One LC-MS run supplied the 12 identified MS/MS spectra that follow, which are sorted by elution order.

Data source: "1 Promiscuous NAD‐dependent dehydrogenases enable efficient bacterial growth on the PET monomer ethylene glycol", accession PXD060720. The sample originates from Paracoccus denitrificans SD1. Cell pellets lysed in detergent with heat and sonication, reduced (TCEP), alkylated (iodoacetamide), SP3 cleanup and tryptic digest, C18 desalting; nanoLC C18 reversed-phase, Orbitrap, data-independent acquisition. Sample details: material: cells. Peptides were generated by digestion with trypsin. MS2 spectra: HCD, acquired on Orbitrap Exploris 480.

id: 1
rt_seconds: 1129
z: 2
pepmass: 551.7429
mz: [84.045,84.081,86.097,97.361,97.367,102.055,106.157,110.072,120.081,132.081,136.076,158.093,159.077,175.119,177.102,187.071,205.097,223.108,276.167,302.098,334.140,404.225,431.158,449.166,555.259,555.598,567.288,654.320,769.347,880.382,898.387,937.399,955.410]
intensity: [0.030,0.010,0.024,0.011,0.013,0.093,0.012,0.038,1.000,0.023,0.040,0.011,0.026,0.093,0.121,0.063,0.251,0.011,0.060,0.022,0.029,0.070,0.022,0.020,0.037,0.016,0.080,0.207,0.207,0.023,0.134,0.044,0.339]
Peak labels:
- y1, 175.119
- y2, 276.167
- y3, 404.225
- y4, 567.288
- y5, 654.320
- y6, 769.347
- y7, 898.387
- y8, 955.410
- b2, 205.097
- b3, 334.140
- b4, 449.166
- y1-NH3, 158.093
- y7-H2O, 880.382
- y8-H2O, 937.399
- b4-H2O, 431.158
- a2, 177.102
- GE-CO internal, 159.077
- GE internal, 187.071
- GED internal, 302.098
- imm. E-H2O, 84.045
- imm. E, 102.055
- imm. F, 120.081
- imm. Y, 136.076
Call: FGEDSYQTR, probability 99%
Neutral mass: 1101.471 Da

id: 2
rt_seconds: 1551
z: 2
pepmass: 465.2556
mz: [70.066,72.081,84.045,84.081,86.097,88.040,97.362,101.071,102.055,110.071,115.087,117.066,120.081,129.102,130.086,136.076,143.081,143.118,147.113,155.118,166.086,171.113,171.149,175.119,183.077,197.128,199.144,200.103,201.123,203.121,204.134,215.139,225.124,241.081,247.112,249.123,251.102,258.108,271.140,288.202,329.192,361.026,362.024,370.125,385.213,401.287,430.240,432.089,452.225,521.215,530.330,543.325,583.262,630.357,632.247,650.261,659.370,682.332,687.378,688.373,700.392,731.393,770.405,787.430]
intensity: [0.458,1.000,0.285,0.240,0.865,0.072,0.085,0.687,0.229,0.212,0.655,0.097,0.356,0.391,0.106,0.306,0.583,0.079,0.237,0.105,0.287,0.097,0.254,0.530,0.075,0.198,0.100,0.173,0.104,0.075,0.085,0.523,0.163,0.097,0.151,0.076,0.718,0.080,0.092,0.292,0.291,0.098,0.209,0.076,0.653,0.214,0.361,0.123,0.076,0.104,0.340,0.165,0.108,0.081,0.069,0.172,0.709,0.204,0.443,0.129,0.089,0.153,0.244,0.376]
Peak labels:
- y1, 175.119
- y2, 288.202
- y3, 401.287
- y4, 530.330
- y5, 659.370
- y6, 787.430
- b2, 143.081
- b3, 271.140
- y6-NH3, 770.405
- y6-H2O++, 385.213
- a2, 115.087
- imm. E-H2O, 84.045
- imm. L/I, 86.097
- imm. Q, 101.071
- imm. E, 102.055
Call: AAQEELLR, probability 99%
Neutral mass: 928.497 Da
Another precursor seems to contribute: ELGSITPGR [z=2] - y3 329.192, y4 430.240, y5 543.325, y6 630.357, y7 687.378

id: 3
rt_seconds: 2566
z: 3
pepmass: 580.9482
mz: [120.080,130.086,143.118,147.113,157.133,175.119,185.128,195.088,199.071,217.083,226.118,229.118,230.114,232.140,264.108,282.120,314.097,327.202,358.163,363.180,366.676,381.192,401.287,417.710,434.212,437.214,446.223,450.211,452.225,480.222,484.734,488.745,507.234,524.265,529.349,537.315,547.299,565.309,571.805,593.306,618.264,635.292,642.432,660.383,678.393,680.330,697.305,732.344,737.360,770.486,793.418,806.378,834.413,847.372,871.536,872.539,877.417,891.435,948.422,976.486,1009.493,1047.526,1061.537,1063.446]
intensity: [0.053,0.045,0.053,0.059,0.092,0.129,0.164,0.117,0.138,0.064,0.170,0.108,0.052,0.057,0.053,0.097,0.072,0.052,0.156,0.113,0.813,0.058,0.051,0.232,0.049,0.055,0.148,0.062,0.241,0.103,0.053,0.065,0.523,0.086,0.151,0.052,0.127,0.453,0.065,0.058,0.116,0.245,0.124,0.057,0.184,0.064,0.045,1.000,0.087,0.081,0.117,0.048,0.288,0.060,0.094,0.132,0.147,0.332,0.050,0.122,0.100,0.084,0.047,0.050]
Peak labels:
- y1, 175.119
- y2, 232.140
- y3, 363.180
- y4, 450.211
- y5, 507.234
- y6, 635.292
- y7, 732.344
- y7++, 366.676
- y8, 847.372
- y9, 948.422
- y10, 1063.446
- b2, 195.088
- b3, 282.120
- b4, 381.192
- b5, 452.225
- b6, 565.309
- b7, 678.393
- b8, 793.418
- b10, 1009.493
- y6-NH3, 618.264
- y7-NH3++, 358.163
- b3-H2O, 264.108
- b5-H2O, 434.212
- b6-H2O, 547.299
- b7-H2O, 660.383
- a6, 537.315
- AL-CO internal, 157.133
- AL internal, 185.128
- DT-H2O internal, 199.071
- DT internal, 217.083
- PQ internal, 226.118
- LD internal, 229.118
Call: GHSVALLDTDPQGSMGR, probability 99%
Neutral mass: 1739.823 Da
Another precursor seems to contribute: GADHVTNTATQIQIIR [z=3] - y3 401.287, b5 480.222, y4 529.349, y5 642.432, y6 770.486, y7 871.536

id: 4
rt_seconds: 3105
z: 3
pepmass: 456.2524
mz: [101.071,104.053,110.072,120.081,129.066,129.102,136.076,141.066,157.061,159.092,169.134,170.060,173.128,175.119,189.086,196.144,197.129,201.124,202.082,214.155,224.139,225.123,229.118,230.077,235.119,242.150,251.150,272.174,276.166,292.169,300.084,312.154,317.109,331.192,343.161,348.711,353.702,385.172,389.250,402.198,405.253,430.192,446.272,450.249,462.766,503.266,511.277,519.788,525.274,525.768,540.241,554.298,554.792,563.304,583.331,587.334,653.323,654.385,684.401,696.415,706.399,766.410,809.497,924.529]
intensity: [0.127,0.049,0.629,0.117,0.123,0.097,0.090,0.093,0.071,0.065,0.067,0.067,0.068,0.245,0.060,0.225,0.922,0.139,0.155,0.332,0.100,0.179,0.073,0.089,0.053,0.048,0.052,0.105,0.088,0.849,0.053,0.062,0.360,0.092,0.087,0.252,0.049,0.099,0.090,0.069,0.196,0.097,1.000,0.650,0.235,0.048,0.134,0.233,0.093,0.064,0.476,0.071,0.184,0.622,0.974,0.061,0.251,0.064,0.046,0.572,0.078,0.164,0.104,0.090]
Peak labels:
- y1, 175.119
- y2, 276.166
- y3, 389.250
- y4, 446.272
- y5, 583.331
- y5++, 292.169
- y6, 696.415
- y6++, 348.711
- y7, 809.497
- y7++, 405.253
- y8, 924.529
- y8++, 462.766
- y9++, 519.788
- y10++, 563.304
- b2, 242.150
- y9-NH3++, 511.277
- y10-H2O++, 554.298
- y10-NH3++, 554.792
- b2-H2O, 224.139
- b2-NH3, 225.123
- b3-NH3, 312.154
- b5-H2O, 540.241
- b6-H2O, 653.323
- b7-H2O, 766.410
- a1, 101.071
- a2, 214.155
- precursor-H2O+++, 450.249
- LS-CO internal, 173.128
- LS internal, 201.124
- SN internal, 202.082
- DI internal, 229.118
- ND internal, 230.077
- LH internal, 251.150
- SND internal, 317.109
- NDI internal, 343.161
- LSND internal, 430.192
- imm. H, 110.072
Call: QLSNDILHGITR, probability 99%
Neutral mass: 1365.735 Da

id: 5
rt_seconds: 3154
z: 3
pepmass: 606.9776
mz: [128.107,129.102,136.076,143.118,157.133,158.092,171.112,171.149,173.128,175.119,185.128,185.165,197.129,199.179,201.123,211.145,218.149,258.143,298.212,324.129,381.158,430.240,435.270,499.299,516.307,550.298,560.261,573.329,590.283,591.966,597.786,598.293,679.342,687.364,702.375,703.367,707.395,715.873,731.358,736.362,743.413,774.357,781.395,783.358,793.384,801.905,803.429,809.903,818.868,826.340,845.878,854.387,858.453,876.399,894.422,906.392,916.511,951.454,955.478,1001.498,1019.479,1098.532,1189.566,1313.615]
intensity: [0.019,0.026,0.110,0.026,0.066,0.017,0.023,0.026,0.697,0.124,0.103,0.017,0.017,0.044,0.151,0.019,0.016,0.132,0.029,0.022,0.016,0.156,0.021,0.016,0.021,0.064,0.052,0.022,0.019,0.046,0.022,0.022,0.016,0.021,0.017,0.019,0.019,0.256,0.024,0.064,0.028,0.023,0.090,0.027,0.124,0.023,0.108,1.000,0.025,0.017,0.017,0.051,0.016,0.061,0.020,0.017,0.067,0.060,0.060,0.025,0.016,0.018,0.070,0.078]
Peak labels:
- y1, 175.119
- y4, 430.240
- y7, 743.413
- y9, 955.478
- y12++, 687.364
- y13++, 715.873
- y14++, 781.395
- y15++, 809.903
- b2, 201.123
- b3, 258.143
- y1-NH3, 158.092
- a2, 173.128
- IG-CO internal, 143.118
- LA-CO internal, 157.133
- IG internal, 171.112
- LA internal, 185.128
- imm. Y, 136.076
Call: SIGMGYVRPDLAEPGTR, probability 99%
Neutral mass: 1817.911 Da

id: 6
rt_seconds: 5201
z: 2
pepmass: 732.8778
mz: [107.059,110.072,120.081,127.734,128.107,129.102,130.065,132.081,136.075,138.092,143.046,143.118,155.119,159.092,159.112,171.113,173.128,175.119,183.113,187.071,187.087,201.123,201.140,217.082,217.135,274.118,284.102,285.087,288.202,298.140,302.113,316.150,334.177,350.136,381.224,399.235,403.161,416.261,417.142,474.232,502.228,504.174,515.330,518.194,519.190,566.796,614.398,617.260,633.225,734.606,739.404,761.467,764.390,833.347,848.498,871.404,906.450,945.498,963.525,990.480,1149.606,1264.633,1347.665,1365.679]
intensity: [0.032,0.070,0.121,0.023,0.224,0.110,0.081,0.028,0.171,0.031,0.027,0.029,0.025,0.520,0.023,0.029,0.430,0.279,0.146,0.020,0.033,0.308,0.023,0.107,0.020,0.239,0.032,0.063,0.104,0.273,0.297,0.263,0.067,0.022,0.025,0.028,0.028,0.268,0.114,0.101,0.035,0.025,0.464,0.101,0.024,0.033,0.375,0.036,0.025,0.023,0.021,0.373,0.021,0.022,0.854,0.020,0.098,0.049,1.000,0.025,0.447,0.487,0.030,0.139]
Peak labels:
- y1, 175.119
- y2, 288.202
- y3, 416.261
- y4, 515.330
- y5, 614.398
- y6, 761.467
- y7, 848.498
- y8, 963.525
- y9, 1149.606
- y10, 1264.633
- y11, 1365.679
- b2, 201.123
- b3, 316.150
- b4, 502.228
- b5, 617.260
- y3-NH3, 399.235
- y9-NH3++, 566.796
- y11-H2O, 1347.665
- b2-H2O, 183.113
- b3-H2O, 298.140
- b7-H2O, 833.347
- a2, 173.128
- a4, 474.232
- TD internal, 217.082
- DW-CO internal, 274.118
- DW internal, 302.113
- SFV internal, 334.177
- DSF internal, 350.136
- TDW internal, 403.161
- DWD internal, 417.142
- DWDS internal, 504.174
- imm. F, 120.081
- imm. W, 159.092
Call: VTDWDSFVVQLR, probability 99%
Neutral mass: 1463.741 Da

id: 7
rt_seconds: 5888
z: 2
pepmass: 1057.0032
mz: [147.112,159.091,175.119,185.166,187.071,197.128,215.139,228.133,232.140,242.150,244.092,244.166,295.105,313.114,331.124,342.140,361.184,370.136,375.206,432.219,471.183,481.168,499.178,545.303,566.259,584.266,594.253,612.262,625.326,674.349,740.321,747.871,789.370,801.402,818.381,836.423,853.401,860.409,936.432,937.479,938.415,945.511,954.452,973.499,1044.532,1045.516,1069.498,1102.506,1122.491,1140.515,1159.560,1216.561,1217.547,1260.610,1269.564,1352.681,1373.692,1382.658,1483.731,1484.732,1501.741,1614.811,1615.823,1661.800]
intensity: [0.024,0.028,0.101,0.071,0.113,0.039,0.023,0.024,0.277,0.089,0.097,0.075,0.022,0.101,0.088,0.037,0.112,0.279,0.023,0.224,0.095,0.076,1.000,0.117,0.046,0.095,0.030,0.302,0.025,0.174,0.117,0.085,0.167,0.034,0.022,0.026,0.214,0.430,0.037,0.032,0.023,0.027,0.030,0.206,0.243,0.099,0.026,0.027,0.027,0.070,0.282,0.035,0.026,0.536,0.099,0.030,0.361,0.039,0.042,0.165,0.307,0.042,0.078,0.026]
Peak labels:
- y1, 175.119
- y2, 232.140
- y3, 361.184
- y4, 432.219
- y5, 545.303
- y6, 674.349
- y7, 789.370
- y8, 860.409
- y9, 973.499
- y10, 1044.532
- y11, 1159.560
- y12, 1260.610
- y13, 1373.692
- y14, 1501.741
- b4, 313.114
- b5, 370.136
- b6, 499.178
- b7, 612.262
- b8, 740.321
- b9, 853.401
- b10, 954.452
- b12, 1140.515
- y14-H2O, 1483.731
- y14-NH3, 1484.732
- b4-H2O, 295.105
- b6-H2O, 481.168
- b7-H2O, 594.253
- a5, 342.140
- a6, 471.183
- a7, 584.266
- GE internal, 187.071
- LT-H2O internal, 197.128
- LT internal, 215.139
- IQ internal, 242.150
- GGE internal, 244.092
- SGGE internal, 331.124
Call: (-17.03)-QGSGGEIQLTDAIADEIAEGR, probability 99%
Neutral mass: 2111.992 Da

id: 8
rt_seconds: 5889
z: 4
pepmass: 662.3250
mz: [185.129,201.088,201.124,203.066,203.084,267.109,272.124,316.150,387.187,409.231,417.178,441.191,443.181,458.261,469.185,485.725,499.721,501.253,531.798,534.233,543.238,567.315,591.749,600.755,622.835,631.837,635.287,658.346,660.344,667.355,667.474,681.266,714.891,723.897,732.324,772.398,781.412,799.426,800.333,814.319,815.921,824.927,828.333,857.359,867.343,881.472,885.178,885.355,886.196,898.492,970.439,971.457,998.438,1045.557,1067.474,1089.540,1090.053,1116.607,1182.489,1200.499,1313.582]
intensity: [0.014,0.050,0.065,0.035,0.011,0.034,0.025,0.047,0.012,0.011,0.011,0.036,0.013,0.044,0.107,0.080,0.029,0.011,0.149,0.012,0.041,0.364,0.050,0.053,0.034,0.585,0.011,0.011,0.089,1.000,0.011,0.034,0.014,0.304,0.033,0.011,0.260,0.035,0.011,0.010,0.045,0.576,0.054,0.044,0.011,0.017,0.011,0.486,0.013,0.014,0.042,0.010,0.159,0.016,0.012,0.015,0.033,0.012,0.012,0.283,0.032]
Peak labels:
- y6, 660.344
- y8++, 458.261
- y9++, 531.798
- y10++, 567.315
- y11++, 631.837
- y12++, 667.355
- y13++, 723.897
- y14++, 781.412
- y15++, 824.927
- y16++, 881.472
- y21+++, 772.398
- b2, 203.084
- b4, 469.185
- b6, 681.266
- b7, 828.333
- b8, 885.355
- b8++, 443.181
- b9, 998.438
- b9++, 499.721
- b10++, 543.238
- b11, 1200.499
- b11++, 600.755
- b12, 1313.582
- y7-NH3, 799.426
- y8-NH3, 898.492
- y9-NH3, 1045.557
- y10-NH3, 1116.607
- y11-H2O++, 622.835
- y12-H2O++, 658.346
- y13-H2O++, 714.891
- y15-H2O++, 815.921
- b8-H2O, 867.343
- b10-H2O++, 534.233
- b11-H2O, 1182.489
- b11-H2O++, 591.749
- a4, 441.191
- a7, 800.333
- a8, 857.359
- a9, 970.439
- LA internal, 185.129
- AE internal, 201.088
- IS internal, 201.124
- SD internal, 203.066
- EH internal, 267.109
- AEA internal, 272.124
- ISD internal, 316.150
- SDLA internal, 387.187
- PDFG internal, 417.178
Call: AMEHPDFGISDLAEAFVRPSVAMR, probability 99%
Neutral mass: 2645.271 Da

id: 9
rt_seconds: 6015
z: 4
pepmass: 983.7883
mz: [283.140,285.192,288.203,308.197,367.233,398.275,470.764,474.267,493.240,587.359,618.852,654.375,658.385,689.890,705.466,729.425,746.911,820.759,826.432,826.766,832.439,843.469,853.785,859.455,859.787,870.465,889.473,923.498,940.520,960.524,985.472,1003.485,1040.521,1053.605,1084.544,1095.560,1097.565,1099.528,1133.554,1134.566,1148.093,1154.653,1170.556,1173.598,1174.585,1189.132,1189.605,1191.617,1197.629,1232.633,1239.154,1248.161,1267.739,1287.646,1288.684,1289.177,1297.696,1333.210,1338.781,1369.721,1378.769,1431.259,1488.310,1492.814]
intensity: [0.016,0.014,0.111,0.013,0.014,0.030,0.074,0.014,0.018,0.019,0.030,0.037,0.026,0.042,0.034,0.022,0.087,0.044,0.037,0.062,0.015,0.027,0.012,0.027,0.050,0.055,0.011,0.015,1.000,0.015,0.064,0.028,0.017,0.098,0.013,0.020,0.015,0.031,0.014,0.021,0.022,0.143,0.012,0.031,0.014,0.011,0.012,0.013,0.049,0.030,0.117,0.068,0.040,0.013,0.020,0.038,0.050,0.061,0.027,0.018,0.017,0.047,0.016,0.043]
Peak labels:
- y2, 288.203
- y4, 474.267
- y6, 658.385
- y7, 729.425
- y8, 843.469
- y9, 940.520
- y9++, 470.764
- y10, 1053.605
- y11, 1154.653
- y12, 1267.739
- y13, 1338.781
- b4, 398.275
- b7, 705.466
- b12++, 618.852
- b13++, 654.375
- b14, 1378.769
- b14++, 689.890
- b15, 1492.814
- b15++, 746.911
- b22++, 1097.565
- b23++, 1148.093
- b24++, 1197.629
- b25++, 1248.161
- b25+++, 832.439
- b26++, 1297.696
- b27++, 1333.210
- b29+++, 960.524
- y9-NH3, 923.498
- b25-H2O++, 1239.154
- b26-H2O++, 1288.684
- b26-NH3++, 1289.177
- b29-H2O++, 1431.259
- b30-NH3++, 1488.310
- ANP internal, 283.140
- VGK internal, 285.192
- PPL internal, 308.197
Call: LVGKPPLPDTFAAANPPHPASDTVTVALTIPNAALADLR, probability 99%
Neutral mass: 3931.124 Da

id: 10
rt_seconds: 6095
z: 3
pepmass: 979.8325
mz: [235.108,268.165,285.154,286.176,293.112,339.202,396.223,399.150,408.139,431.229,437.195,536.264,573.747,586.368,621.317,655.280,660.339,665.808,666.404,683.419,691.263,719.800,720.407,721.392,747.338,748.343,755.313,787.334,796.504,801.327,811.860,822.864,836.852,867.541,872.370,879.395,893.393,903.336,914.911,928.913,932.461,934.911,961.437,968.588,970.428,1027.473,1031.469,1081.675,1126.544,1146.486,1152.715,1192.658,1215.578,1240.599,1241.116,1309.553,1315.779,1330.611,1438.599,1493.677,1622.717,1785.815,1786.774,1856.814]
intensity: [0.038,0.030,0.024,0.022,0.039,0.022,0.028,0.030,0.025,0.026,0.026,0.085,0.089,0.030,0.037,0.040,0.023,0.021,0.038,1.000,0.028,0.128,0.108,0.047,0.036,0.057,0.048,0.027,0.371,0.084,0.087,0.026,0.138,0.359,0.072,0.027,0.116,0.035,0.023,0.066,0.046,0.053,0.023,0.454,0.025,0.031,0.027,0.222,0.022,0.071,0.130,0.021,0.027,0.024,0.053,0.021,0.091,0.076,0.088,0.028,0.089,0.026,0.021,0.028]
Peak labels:
- y5, 586.368
- y6, 683.419
- y7, 796.504
- y8, 867.541
- y9, 968.588
- y10, 1081.675
- y11, 1152.715
- y12, 1315.779
- b6, 621.317
- b9, 932.461
- b12, 1215.578
- b13, 1330.611
- b13++, 665.808
- b14, 1493.677
- b14++, 747.338
- b15, 1622.717
- b15++, 811.860
- b16++, 893.393
- b17, 1856.814
- b17++, 928.913
- b11-H2O, 1126.544
- YA internal, 235.108
- IPG internal, 268.165
- ALT internal, 286.176
- YE internal, 293.112
- AIPG internal, 339.202
- IPGQ internal, 396.223
- DPDA internal, 399.150
- DYE internal, 408.139
- PCVH internal, 437.195
- PCVHV internal, 536.264
Call: ALPCVHVPDPDADYEYALTAIPGQLIR, probability 90%
Neutral mass: 2936.476 Da

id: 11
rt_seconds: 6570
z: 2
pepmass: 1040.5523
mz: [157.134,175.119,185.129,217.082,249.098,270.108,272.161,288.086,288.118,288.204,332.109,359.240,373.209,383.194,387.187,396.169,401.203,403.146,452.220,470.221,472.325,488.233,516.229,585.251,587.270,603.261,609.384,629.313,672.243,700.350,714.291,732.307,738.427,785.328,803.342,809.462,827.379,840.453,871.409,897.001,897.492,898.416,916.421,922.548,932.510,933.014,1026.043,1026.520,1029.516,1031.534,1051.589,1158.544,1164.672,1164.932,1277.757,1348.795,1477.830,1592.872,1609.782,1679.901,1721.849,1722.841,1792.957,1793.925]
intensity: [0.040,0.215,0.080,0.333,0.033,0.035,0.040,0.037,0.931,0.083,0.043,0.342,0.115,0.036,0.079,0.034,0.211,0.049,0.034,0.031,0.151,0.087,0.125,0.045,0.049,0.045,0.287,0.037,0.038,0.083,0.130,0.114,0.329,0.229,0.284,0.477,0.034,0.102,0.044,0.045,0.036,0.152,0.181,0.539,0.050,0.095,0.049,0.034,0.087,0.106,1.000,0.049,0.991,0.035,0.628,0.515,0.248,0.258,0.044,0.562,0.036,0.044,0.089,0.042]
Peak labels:
- y1, 175.119
- y2, 288.204
- y3, 359.240
- y4, 472.325
- y5, 609.384
- y6, 738.427
- y7, 809.462
- y8, 922.548
- y9, 1051.589
- y10, 1164.672
- y11, 1277.757
- y12, 1348.795
- y13, 1477.830
- y14, 1592.872
- y15, 1679.901
- y15++, 840.453
- y16++, 897.001
- y17++, 932.510
- b2, 217.082
- b3, 288.118
- b4, 401.203
- b5, 488.233
- b6, 603.261
- b7, 732.307
- b8, 803.342
- b9, 916.421
- b10, 1029.516
- b11, 1158.544
- b16, 1721.849
- b3-H2O, 270.108
- b4-H2O, 383.194
- b5-H2O, 470.221
- b6-H2O, 585.251
- b7-H2O, 714.291
- b8-H2O, 785.328
- b9-H2O, 898.416
- a4, 373.209
- precursor-H2O++, 1031.534
- AL-CO internal, 157.134
- AL internal, 185.129
- ALS internal, 272.161
- SDE internal, 332.109
- ALSD internal, 387.187
- SDEA internal, 403.146
- y17++ isotope, 933.014
- b16 isotope, 1722.841
Call: SEALSDEALLELAEHIALR, probability 99%
Neutral mass: 2079.090 Da

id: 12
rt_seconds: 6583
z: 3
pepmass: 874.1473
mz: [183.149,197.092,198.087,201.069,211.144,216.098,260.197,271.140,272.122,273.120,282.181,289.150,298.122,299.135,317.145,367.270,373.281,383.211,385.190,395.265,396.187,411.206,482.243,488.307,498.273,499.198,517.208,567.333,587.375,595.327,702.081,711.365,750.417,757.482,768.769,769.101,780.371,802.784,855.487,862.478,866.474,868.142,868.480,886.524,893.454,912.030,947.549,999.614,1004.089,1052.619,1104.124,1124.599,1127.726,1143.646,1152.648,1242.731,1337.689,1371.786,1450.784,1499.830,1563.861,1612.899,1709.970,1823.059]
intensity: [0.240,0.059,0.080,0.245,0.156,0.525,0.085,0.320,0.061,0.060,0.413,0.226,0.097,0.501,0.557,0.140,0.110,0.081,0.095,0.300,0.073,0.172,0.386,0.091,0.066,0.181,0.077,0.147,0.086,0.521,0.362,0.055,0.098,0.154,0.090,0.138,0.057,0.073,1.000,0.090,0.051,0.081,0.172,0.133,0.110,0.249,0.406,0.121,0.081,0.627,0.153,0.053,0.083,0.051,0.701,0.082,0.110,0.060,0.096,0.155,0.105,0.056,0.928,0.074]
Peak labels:
- y2, 260.197
- y3, 373.281
- y4, 488.307
- y5, 587.375
- y7, 757.482
- y8, 886.524
- y9, 999.614
- y11, 1242.731
- y14, 1499.830
- y14++, 750.417
- y16, 1709.970
- y16++, 855.487
- y17, 1823.059
- y17++, 912.030
- y18++, 947.549
- y19++, 1004.089
- y20++, 1052.619
- y21++, 1104.124
- y22++, 1152.648
- b3, 216.098
- b4, 317.145
- b6, 517.208
- y22-H2O++, 1143.646
- b3-H2O, 198.087
- b4-H2O, 299.135
- b5-H2O, 396.187
- b6-H2O, 499.198
- b9-H2O, 780.371
- b10-H2O, 893.454
- a4, 289.150
- precursor-H2O+++, 868.142
- precursor-NH3+++, 868.480
- PI-CO internal, 183.149
- PC internal, 201.069
- PI internal, 211.144
- PIA internal, 282.181
- PCP internal, 298.122
- CPIA internal, 385.190
- PIAL internal, 395.265
- PCPI internal, 411.206
- PCPIA internal, 482.243
- PCPIAL internal, 595.327
Call: TGGTPCPIALPIGAEDKLEGIVDLIK, probability 90%
Neutral mass: 2619.420 Da